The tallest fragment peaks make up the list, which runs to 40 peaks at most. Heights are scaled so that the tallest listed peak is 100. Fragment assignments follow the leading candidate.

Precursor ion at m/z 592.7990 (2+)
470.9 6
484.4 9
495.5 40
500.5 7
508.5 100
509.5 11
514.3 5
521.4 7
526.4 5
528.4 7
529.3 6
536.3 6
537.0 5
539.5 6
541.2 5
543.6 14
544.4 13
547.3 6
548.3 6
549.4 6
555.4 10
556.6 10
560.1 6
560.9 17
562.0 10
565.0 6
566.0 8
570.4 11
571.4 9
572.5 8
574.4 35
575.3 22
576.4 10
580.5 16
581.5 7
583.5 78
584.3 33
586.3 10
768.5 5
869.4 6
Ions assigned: 484.4 (y_4) | 768.5 (y_7) | 869.4 (y_8) | 570.4 (b_6-H2O) | 583.5 (precursor-H2O++)
Proposed peptides:
- DEATGNIHVTK | 60%
Neutral mass: 1183.583 Da

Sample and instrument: The mass spectrometer used was Orbitrap Fusion ETD, with CID as the fragmentation method. Fragments were measured at unit resolution, so match them within 0.5 m/z. Sample: chemically synthesised peptides.